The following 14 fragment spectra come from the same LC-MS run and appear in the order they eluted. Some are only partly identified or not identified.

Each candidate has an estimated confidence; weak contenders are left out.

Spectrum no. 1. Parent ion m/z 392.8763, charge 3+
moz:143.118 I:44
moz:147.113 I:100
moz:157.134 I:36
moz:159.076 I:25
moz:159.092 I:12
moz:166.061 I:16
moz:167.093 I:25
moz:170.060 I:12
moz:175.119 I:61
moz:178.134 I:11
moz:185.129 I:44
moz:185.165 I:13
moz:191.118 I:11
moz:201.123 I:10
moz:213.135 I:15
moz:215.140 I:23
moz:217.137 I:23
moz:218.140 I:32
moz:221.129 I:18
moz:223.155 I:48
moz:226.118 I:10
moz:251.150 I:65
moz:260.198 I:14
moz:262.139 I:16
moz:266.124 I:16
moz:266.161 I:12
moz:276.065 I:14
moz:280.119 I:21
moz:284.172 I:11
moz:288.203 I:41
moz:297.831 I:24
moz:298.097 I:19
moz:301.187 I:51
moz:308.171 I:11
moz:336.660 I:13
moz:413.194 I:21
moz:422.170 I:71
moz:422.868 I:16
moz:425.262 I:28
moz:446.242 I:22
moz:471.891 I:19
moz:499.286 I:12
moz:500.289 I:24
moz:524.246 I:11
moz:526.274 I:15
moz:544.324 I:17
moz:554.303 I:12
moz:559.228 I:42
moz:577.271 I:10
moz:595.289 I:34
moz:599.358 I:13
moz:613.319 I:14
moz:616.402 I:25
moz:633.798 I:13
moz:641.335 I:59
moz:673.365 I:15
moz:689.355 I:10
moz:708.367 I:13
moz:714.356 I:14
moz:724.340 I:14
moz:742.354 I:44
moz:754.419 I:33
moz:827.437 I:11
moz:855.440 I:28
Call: N(deam)GLHLSEHIR - fairly confident, 95%
Formula: C50H81N17O16
Order not fixed by the main ion series: N1-L3
What each peak is:
175.119  y1
641.335  y5
288.203  y2
754.419  y6
425.262  y3
297.831  y7+++
446.242  y7++
213.135  y3++
554.303  y4

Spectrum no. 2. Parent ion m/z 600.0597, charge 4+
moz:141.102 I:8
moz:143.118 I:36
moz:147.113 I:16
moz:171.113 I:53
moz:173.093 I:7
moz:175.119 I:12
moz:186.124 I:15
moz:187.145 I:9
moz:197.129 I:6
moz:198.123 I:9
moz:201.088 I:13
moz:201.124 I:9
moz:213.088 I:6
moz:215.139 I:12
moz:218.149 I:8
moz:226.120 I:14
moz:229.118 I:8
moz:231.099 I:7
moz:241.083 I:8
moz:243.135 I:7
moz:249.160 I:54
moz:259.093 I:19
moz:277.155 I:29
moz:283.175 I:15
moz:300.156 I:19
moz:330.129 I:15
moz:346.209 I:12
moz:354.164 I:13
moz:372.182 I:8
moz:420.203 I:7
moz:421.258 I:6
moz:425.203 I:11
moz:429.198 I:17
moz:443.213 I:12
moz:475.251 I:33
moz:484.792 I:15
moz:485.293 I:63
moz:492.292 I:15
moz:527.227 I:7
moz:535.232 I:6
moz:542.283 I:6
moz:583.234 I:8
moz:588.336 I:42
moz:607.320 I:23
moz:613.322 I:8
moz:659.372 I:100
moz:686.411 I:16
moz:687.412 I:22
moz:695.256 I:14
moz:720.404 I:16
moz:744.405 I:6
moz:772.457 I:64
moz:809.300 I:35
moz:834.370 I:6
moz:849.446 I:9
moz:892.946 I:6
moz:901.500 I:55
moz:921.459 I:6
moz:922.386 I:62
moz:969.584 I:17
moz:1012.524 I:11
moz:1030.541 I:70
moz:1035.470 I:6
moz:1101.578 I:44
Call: GK(cam)ELQPGSHVQSDKEIDAFVR - doubtful, 15%; (cam)-GKELQPGSHVQSDKEIDAFVR - doubtful, 5%; GKE(cam)LQPGSHVQSDKEIDAFVR - doubtful, 5%; GKELQPGSH(cam)VQSDKEIDAFVR - doubtful, 5%; none of these - leaning, 70%
What each peak is for the leading candidate:
607.320  y5
720.404  y6
492.292  y4
226.120  b2-NH3
175.119  y1
849.446  y7
613.322  b5
372.182  b3
243.135  b4++
892.946  y16++
421.258  y3

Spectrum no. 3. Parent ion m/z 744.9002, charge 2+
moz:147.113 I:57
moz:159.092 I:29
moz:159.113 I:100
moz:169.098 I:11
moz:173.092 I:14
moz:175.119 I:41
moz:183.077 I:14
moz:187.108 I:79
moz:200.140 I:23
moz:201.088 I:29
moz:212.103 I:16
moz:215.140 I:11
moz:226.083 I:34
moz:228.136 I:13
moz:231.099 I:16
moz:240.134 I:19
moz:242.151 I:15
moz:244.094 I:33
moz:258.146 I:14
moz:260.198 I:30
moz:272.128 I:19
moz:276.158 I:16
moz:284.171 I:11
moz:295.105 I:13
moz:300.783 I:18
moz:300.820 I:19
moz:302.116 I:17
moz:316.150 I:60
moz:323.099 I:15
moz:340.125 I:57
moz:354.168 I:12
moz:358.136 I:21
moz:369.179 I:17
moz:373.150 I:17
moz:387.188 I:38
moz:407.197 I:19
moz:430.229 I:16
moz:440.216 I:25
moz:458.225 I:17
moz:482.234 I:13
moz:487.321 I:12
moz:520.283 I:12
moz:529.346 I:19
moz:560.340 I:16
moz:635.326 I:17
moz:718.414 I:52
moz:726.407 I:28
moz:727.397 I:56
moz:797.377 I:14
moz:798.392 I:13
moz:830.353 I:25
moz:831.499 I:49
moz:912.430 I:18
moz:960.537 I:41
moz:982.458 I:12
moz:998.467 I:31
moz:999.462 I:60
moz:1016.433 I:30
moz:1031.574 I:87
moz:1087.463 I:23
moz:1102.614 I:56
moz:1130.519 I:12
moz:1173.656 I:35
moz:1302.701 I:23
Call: SVEAAAELSAK(cam)DLK - leaning, 70%; none of these - doubtful, 30%
What each peak is:
159.113  a2
1031.574  y9
187.108  b2
316.150  b3
147.113  y1
1102.614  y10
718.414  y6
831.499  y7
960.537  y8
387.188  b4
1173.656  y11
260.198  y2
201.088  internal EA
440.216  b5-H2O
1302.701  y12
369.179  b4-H2O
458.225  b5
430.229  a5
560.340  y4
173.092  internal EA-CO
183.077  internal EA-H2O
169.098  b2-H2O

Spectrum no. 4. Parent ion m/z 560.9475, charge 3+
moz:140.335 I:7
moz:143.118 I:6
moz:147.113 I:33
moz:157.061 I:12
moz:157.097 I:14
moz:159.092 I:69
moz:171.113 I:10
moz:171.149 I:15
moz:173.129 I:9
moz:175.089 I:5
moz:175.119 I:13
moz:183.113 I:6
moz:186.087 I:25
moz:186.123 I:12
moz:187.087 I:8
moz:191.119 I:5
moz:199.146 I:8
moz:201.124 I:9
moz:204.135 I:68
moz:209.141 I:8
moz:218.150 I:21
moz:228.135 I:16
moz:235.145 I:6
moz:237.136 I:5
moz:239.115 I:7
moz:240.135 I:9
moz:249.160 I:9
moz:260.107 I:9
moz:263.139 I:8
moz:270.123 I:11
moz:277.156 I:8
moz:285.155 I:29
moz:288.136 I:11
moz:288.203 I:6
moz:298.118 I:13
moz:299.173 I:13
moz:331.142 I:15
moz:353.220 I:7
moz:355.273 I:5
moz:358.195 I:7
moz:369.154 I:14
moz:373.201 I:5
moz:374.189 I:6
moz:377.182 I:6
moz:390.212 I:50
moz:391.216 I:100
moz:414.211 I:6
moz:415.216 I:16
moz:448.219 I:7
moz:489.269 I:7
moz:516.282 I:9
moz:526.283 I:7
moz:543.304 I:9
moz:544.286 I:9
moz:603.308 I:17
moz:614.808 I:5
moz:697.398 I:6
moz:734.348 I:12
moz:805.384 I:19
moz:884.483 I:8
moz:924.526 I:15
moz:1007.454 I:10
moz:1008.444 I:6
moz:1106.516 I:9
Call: VGAFTVVC(cam)K(cam)DAEEAK - doubtful, 30%; none of these - leaning, 70%
What each peak is:
147.113  y1
218.150  y2
603.308  b11++
228.135  b3
157.097  b2
1007.454  y8
201.124  y2-NH3
1106.516  y9

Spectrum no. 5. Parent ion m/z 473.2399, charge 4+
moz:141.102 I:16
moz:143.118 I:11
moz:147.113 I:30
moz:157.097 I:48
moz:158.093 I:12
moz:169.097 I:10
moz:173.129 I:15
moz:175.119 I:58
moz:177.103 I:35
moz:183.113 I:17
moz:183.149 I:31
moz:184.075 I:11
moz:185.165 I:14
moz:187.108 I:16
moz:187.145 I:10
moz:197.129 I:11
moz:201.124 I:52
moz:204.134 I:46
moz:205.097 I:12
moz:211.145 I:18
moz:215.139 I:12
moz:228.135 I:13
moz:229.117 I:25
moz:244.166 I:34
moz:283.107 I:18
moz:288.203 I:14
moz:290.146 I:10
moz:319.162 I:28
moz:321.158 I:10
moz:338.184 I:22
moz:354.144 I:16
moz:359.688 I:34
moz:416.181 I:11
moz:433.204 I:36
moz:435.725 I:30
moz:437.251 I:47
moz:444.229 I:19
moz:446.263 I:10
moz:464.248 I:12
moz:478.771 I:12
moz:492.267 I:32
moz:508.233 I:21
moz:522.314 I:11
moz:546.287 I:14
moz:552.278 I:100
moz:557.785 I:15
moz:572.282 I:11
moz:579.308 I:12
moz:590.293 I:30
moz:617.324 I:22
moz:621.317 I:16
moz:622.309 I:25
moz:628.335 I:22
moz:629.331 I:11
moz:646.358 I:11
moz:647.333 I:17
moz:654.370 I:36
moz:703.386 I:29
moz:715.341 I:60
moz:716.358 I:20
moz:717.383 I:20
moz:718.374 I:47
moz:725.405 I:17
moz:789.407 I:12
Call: ERRDEIAIMETINN(deam)GK - confident, 98%
Formula: C77H132N24O29S
Order not fixed by the main ion series: E1-A7
What each peak is:
204.134  y2
433.204  y4
492.267  b8++
435.725  b7++
147.113  y1
319.162  y3
622.309  b10++
647.333  y6
187.108  y2-NH3
557.785  b9++
546.287  y5
629.331  y6-H2O
416.181  y4-NH3

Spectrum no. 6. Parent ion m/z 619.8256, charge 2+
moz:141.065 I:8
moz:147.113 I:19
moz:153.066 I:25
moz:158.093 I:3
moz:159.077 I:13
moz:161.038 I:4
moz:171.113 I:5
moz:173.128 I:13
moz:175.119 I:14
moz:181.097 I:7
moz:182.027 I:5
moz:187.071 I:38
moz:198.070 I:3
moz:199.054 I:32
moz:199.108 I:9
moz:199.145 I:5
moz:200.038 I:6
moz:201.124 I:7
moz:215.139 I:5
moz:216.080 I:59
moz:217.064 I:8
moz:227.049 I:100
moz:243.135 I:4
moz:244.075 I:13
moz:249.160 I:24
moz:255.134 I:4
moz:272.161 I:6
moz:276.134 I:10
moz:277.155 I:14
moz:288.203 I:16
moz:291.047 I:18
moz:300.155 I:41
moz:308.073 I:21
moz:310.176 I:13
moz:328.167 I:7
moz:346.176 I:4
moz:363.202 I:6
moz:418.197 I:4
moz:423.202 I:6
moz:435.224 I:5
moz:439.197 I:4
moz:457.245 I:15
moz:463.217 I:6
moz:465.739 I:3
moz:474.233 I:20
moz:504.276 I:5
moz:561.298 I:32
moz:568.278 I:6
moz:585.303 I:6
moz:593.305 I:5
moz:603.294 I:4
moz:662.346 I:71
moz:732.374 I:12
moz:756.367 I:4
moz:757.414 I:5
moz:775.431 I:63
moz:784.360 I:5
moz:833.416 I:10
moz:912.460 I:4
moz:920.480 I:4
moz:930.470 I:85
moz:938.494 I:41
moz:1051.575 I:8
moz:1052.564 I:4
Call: GELYLTGSELR picked at isotope +1 - confident, 99%
Formula: C54H88N14O19
Order not fixed by the main ion series: G1-E2, S8-E9
What each peak is:
662.346  y6
775.431  y7
938.494  y8
300.155  b3
187.071  b2
561.298  y5
288.203  y2
175.119  y1
159.077  a2
1051.575  y9
272.161  a3
463.217  b4
757.414  y7-H2O
504.276  y4
435.224  a4
920.480  y8-H2O
158.093  y1-NH3

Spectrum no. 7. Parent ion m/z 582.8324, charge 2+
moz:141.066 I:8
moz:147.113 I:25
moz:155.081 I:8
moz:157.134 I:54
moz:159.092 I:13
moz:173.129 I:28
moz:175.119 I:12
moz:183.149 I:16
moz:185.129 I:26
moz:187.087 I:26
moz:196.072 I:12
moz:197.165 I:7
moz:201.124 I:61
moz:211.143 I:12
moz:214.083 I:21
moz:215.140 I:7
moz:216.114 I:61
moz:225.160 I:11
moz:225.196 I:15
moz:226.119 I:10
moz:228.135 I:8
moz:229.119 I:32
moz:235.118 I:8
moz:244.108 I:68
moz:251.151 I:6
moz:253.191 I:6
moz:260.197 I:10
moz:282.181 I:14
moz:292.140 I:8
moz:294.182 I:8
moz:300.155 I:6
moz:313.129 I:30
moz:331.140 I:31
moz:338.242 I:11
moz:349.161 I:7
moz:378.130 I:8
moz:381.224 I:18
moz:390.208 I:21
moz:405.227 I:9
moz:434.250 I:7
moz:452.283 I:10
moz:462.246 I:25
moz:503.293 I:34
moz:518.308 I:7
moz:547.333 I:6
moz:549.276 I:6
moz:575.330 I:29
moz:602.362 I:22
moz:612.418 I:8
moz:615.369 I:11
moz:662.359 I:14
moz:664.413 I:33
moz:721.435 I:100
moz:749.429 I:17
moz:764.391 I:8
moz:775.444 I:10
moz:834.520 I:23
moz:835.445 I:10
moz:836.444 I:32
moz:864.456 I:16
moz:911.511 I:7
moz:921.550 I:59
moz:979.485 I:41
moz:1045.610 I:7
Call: GWSIGPGHLIK - confident, 99%
Formula: C55H85N15O13
Order not fixed by the main ion series: G1-W2, P6-L9
What each peak is:
721.435  y7
244.108  b2
216.114  a2
921.550  y9
664.413  y6
331.140  b3
313.129  b3-H2O
147.113  y1
834.520  y8
159.092  imm W
260.197  y2
405.227  internal PGHL
292.140  internal PGH
349.161  internal GPGH
518.308  internal PGHLI

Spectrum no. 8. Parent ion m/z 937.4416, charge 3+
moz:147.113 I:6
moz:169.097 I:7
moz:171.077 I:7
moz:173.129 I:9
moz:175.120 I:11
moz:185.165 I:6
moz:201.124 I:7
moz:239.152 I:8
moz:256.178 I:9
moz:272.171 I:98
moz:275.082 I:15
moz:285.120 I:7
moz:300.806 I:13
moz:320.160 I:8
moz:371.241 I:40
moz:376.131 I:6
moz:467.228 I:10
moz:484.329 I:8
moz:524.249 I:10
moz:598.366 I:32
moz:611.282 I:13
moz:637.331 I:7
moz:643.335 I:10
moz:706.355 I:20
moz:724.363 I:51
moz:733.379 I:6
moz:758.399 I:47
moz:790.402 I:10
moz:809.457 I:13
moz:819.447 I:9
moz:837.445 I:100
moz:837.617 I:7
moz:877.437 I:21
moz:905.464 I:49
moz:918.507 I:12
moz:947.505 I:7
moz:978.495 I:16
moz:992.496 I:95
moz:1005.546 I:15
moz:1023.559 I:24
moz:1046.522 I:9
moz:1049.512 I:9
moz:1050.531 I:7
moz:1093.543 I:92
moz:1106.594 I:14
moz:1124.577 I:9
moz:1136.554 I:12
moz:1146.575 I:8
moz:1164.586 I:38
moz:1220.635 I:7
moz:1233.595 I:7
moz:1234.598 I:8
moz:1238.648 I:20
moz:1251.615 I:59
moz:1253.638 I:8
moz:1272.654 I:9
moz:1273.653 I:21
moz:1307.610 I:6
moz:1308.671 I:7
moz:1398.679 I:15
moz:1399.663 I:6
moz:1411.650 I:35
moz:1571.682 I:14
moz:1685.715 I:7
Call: TVEHGSLIVSTNC(cam)C(cam)SATSFC(cam)NIVRP picked at isotope +1 - confident, 99%
Formula: C116H189N35O40S3
Order not fixed by the main ion series: T1-V2, E3-H4, V9-S10, R24-P25
What each peak is:
837.445  b8
272.171  y2
992.496  y8
1093.543  y9
1251.615  y11
724.363  b7
905.464  y7
758.399  y6
371.241  y3
1164.586  y10
1411.650  y12
598.366  y5
1023.559  b10
1238.648  b12
706.355  b7-H2O
1005.546  b10-H2O
275.082  internal NC(cam)
1398.679  b13
1106.594  b11-H2O
1571.682  y13
611.282  b6
809.457  a8
918.507  b9-H2O
524.249  b5
467.228  b4
819.447  b8-H2O
1124.577  b11
256.178  internal VR
173.129  a2
1146.575  y10-H2O
1234.598  y11-NH3
484.329  y4
1220.635  b12-H2O
1685.715  y14
1233.595  y11-H2O
201.124  b2
376.131  internal TNC(cam)

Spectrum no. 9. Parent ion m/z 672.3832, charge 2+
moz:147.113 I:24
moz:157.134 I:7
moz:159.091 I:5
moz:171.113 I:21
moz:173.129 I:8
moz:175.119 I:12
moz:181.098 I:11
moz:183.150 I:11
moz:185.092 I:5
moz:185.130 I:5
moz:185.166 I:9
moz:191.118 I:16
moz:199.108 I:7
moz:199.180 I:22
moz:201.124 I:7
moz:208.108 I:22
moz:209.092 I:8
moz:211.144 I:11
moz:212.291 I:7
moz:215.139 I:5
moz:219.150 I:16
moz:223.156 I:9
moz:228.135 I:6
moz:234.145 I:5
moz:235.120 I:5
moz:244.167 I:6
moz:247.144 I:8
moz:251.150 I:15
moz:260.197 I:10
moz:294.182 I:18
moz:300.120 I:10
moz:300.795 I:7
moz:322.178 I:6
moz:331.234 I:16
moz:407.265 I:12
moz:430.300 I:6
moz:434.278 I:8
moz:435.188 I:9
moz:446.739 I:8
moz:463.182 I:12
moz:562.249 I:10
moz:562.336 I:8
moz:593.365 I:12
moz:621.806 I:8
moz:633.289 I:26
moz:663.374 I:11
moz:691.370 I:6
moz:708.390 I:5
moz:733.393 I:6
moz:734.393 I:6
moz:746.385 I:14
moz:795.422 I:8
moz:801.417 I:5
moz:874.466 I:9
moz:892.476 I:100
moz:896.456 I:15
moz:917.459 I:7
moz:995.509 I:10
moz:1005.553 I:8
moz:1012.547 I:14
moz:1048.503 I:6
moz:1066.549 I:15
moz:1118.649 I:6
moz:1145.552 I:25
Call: QPIIPSDYVAIK - confident, 99%
Formula: C63H102N14O18
Order not fixed by the main ion series: Q1-P2
What each peak is:
892.476  y8
633.289  internal PSDYVA
147.113  y1
208.108  b2-H2O
171.113  internal VA
331.234  y3
896.456  b8-H2O
1066.549  b10-H2O
463.182  internal PSDY
593.365  y5
663.374  prec-H2O++
183.150  internal PI-CO
211.144  internal PI
260.197  y2
300.120  internal PSD
562.249  internal PSDYV
995.509  b9-H2O
874.466  y8-H2O
1005.553  y9
434.278  b4-H2O
446.739  y8++
209.092  b2-NH3
795.422  y7
157.134  internal AI-CO
322.178  b3-NH3
691.370  y6-NH3
430.300  y4
1118.649  y10
733.393  b7-H2O
185.130  internal AI
185.092  internal PS
708.390  y6

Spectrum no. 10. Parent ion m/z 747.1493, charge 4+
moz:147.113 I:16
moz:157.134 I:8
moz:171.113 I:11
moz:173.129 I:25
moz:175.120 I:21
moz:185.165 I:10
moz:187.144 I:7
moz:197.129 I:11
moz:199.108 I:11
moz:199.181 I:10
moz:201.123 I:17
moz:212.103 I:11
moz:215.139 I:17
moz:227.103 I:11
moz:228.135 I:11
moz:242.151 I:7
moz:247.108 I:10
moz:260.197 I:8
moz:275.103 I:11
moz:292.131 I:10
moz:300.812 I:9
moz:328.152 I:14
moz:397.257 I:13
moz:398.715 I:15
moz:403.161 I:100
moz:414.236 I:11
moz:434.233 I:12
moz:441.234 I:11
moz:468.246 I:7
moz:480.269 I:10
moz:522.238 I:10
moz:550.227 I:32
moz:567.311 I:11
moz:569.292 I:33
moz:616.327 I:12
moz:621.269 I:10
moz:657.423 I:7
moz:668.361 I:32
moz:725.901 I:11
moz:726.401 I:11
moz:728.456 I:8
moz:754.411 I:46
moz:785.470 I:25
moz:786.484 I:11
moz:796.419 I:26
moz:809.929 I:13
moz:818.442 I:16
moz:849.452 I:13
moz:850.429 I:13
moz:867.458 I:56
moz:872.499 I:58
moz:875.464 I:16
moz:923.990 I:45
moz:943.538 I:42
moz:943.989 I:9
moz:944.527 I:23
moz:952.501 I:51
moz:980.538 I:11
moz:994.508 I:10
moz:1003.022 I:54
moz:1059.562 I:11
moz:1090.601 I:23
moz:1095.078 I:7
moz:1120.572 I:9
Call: TPEIQVQALTGPNQGITEILMNRPHAR picked at isotope +1 - confident, 98%
Formula: C128H214N40O40S
Order not fixed by the main ion series: T1-P2, I16-R23, P24-A26
What each peak is:
867.458  b8
1003.022  y18++
952.501  y17++
754.411  y13++
923.990  y16++
569.292  b5
668.361  b6
796.419  b7
1090.601  y9-NH3
175.120  y1
215.139  internal LT
818.442  y14++
875.464  y15++
328.152  b3
849.452  b8-H2O
850.429  b8-NH3
809.929  y14-NH3++
616.327  y16+++
414.236  internal QALT
199.108  b2
726.401  y12++ isotope
227.103  internal PE
171.113  a2
725.901  y12++
212.103  internal PN
197.129  internal LT-H2O
1059.562  y19++
228.135  internal QV
980.538  b9
441.234  b4
567.311  internal PEIQV
994.508  y18-NH3++
480.269  y4
943.989  y17-NH3++
1095.078  y20++
468.246  internal PEIQ
242.151  internal IQ
187.144  internal LT-CO

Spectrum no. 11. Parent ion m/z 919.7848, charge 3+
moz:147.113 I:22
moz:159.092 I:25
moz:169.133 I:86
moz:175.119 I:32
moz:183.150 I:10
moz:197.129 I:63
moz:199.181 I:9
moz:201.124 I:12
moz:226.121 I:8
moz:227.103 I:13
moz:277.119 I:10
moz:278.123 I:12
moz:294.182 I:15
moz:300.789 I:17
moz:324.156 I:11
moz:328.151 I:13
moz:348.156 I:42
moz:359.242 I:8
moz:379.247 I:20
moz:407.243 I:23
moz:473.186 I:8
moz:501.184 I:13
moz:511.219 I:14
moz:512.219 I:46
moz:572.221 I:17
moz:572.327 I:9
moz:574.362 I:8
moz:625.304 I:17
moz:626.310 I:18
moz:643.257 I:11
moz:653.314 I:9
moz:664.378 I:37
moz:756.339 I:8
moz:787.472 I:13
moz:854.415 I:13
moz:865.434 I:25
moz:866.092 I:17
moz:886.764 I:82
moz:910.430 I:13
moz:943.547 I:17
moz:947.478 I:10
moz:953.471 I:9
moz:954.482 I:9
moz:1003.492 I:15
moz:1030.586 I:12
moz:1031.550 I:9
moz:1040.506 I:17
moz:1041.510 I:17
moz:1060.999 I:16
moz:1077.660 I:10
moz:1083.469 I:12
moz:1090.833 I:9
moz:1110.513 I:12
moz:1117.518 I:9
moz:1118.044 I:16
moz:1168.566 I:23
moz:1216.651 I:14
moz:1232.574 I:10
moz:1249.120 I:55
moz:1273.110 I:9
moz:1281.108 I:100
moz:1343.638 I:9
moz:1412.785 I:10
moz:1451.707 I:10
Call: unknown

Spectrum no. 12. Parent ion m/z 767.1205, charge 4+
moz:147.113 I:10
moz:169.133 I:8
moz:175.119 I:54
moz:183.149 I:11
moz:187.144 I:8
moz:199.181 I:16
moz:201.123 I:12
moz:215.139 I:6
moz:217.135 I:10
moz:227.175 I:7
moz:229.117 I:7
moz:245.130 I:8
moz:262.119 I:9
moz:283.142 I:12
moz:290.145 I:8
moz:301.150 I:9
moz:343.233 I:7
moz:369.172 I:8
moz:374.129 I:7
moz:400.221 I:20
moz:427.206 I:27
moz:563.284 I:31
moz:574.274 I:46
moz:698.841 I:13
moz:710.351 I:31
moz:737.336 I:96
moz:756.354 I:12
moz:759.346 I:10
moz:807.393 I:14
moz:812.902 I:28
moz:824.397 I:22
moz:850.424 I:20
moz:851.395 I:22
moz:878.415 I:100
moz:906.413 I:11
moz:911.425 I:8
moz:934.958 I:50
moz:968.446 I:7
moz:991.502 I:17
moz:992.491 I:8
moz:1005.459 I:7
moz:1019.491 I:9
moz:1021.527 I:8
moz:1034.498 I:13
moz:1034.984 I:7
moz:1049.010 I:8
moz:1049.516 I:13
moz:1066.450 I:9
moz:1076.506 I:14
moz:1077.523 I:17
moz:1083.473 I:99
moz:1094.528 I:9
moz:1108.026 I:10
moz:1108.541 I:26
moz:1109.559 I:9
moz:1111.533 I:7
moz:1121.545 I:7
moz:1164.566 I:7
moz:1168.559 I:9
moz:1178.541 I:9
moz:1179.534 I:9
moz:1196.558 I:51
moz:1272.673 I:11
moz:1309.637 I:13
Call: KGDVYFNSGDLLMIDRENFIYFHDR picked at isotope +1 - confident, 99%
Formula: C139H202N36O41S
Order not fixed by the main ion series: K1-D3, R16-E17
What each peak is:
878.415  y13++
1083.473  b10
737.336  y5
175.119  y1
1196.558  b11
934.958  y14++
574.274  y4
710.351  b6
563.284  b5
812.902  y12++
427.206  y3
824.397  b7
850.424  y6
400.221  b4
1077.523  y17++
991.502  y15++
199.181  internal LL-CO
1049.516  y16++ isotope
1034.498  b18++
1309.637  b12
698.841  y10++
283.142  b3-H2O
201.123  internal DL-CO
756.354  y11++
217.135  internal LM-CO
1108.026  b19++
301.150  b3
1179.534  b11-NH3
262.119  internal FN
1066.450  b10-NH3
1168.559  a11
1178.541  b11-H2O
369.172  y5++
245.130  internal LM
1049.010  y16++
911.425  b8
290.145  y2
227.175  internal LL
968.446  b9
1164.566  b20++
1111.533  y8
374.129  internal NSGD
229.117  internal DL

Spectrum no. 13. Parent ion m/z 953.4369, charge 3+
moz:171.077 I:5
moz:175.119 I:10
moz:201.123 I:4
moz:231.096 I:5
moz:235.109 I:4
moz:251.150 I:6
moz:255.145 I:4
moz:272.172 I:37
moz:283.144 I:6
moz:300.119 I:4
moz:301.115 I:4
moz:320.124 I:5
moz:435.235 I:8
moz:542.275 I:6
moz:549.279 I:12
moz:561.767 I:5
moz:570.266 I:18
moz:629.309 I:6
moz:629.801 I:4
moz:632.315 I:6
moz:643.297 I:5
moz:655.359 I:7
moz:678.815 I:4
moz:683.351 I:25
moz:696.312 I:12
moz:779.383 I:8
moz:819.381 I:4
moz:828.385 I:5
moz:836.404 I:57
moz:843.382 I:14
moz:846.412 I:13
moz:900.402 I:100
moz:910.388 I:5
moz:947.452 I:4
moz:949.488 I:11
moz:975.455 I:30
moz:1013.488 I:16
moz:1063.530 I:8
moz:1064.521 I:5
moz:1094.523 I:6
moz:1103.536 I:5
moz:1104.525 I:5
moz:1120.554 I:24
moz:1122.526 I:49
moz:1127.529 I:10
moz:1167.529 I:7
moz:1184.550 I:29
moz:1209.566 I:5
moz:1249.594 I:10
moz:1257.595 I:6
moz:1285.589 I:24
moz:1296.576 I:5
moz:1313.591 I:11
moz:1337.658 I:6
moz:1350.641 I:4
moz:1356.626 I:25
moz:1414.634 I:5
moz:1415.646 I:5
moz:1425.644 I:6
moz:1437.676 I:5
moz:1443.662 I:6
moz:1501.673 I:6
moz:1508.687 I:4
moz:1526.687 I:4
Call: FGDIHIYEFYASTEGNIGFM(ox)NYPR picked at isotope +1 - confident, 99%
Formula: C132H181N31O39S
Order not fixed by the main ion series: F1-D3, I4-H5
What each peak is:
900.402  y7
836.404  y7-CH4SO
1122.526  b9
272.172  y2
975.455  b8
1184.550  y10
1356.626  b11
683.351  b6
1120.554  y10-CH4SO
1285.589  b10
570.266  b5
1013.488  y8
843.382  y6
846.412  b7
549.279  y4
696.312  y5
949.488  y8-CH4SO
1313.591  y11
175.119  y1
1127.529  y9
1249.594  y11-CH4SO
435.235  y3
779.383  y6-CH4SO
1063.530  y9-CH4SO
655.359  a6
1167.529  y10-NH3
1443.662  b12
632.315  y5-CH4SO
1501.673  y13
1425.644  b12-H2O
251.150  internal IH
1257.595  a10
542.275  a5
1094.523  a9
643.297  b10++
231.096  internal TE
320.124  b3
561.767  b9++
1415.646  y12 isotope
1296.576  y11-NH3
1437.676  y13-CH4SO
1414.634  y12
255.145  y2-NH3
1350.641  y12-CH4SO
301.115  internal EGN
678.815  b11++
1526.687  b13-H2O
235.109  internal YA

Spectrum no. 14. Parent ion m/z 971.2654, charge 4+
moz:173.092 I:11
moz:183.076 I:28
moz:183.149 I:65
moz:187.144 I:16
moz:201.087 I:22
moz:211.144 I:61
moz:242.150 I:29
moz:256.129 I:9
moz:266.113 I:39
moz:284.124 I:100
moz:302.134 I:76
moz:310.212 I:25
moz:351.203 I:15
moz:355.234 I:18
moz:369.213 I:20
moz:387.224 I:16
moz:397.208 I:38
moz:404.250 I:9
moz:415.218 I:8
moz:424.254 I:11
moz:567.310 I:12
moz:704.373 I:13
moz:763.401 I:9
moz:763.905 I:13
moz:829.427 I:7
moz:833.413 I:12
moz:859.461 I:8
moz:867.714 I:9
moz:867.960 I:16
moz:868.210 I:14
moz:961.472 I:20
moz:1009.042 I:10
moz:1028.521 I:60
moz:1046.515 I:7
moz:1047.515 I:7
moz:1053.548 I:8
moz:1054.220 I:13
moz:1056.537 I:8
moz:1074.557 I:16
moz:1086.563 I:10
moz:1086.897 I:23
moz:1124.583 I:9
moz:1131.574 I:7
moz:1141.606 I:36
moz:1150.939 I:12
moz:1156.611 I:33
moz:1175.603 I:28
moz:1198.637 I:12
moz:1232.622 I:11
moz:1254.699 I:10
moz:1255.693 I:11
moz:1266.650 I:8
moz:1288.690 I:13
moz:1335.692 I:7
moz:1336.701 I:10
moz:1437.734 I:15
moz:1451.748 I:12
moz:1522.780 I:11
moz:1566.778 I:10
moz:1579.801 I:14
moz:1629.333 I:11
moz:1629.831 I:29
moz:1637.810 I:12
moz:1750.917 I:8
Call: EATIPIVNGLSDLYH(cam)PIQILADYLTLQEHYGSLK - leaning, 65%; none of these - doubtful, 35%
What each peak is:
284.124  b3-H2O
302.134  b3
183.149  internal IP-CO
211.144  internal IP
397.208  b4-H2O
1156.611  y30+++
242.150  internal IQ
1629.831  y28++ isotope
1175.603  y10
183.076  b2-H2O
310.212  internal PIV
1086.897  y28+++ isotope
201.087  b2
961.472  y8
355.234  internal IQI
1074.557  y9
387.224  y4-NH3
1437.734  y24++
1579.801  y27++
704.373  y6
1288.690  y11
1451.748  y12
1198.637  y20++
833.413  y7
567.310  y5
1637.810  y14
424.254  internal PIVN
1522.780  y26++
1629.333  y28++
173.092  a2
1336.701  y22++
1086.563  y28+++
1566.778  y13
404.250  y4
415.218  b4
1053.548  y27+++
1750.917  y15
1056.537  y9-H2O

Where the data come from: In terms of species, the sample is from Rattus norvegicus. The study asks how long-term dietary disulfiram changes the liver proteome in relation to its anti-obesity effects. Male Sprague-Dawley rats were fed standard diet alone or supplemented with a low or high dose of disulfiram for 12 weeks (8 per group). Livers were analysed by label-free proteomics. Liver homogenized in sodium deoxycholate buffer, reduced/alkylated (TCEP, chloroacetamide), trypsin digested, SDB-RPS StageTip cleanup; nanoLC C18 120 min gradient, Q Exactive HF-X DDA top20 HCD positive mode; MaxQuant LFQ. Experimental condition: strain: Sprague-Dawley; material: liver; treatment: disulfiram; dose: 100 mg/kg body weight; medium: standard diet; time: 12 weeks. Proteins were subjected to digestion with trypsin. Fragment ions were generated by HCD.